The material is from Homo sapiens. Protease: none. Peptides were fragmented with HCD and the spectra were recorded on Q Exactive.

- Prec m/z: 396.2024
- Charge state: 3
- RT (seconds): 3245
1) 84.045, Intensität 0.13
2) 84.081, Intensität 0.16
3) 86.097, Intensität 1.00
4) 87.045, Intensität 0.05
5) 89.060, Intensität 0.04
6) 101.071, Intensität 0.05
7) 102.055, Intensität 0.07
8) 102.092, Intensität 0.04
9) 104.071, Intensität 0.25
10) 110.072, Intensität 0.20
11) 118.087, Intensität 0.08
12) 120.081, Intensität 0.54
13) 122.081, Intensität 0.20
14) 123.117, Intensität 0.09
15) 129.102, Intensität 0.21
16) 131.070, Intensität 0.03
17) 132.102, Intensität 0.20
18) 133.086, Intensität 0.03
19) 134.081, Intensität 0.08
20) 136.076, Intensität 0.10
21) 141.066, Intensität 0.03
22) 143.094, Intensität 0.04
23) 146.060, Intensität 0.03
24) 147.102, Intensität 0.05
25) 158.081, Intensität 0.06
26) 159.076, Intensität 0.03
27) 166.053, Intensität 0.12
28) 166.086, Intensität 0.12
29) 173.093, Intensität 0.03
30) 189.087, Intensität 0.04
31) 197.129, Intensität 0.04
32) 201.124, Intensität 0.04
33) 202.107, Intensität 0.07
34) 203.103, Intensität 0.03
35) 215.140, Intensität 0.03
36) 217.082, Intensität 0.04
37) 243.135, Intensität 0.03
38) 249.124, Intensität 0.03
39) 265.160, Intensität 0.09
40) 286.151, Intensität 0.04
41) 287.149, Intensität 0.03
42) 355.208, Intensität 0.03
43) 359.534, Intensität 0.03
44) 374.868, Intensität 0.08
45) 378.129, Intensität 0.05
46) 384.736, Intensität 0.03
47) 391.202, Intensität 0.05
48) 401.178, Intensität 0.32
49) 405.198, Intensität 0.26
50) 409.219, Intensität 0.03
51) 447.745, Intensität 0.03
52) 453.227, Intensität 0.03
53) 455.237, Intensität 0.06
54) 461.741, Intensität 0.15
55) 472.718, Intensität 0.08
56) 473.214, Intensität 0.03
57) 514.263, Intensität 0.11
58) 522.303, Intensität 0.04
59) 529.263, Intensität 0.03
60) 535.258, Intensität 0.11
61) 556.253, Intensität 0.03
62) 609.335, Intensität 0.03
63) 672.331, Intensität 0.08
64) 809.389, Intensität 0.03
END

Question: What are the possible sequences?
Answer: REDLSAHLM(ox)V
Estimated confidence: 0.99

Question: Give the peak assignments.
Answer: 84.045: immonium E-H2O, 86.097: immonium L/I, 102.055: immonium E, 110.072: immonium H, 118.087: y1, 201.124: y2-CH4SO, 249.124: b4-NH3++, 286.151: b2, 374.868: p-CH4SO+++, 401.178: b3, 405.198: b7++, 409.219: int(LSAH), 453.227: b8-NH3++, 461.741: b8++, 514.263: b4, 522.303: y5-CH4SO, 535.258: b9++, 609.335: y6-CH4SO, 672.331: b6, 809.389: b7

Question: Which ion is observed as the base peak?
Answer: The signal at m/z 86.097 corresponds to immonium L/I, namely the immonium ion of leucine or isoleucine.

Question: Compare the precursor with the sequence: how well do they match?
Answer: The deviation from the calculated m/z of 396.2010 is +3.5 ppm.

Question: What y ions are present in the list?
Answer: y1.

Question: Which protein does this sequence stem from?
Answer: Proteasome subunit beta type-9 (PSMB9, P28065), residues 111 to 120.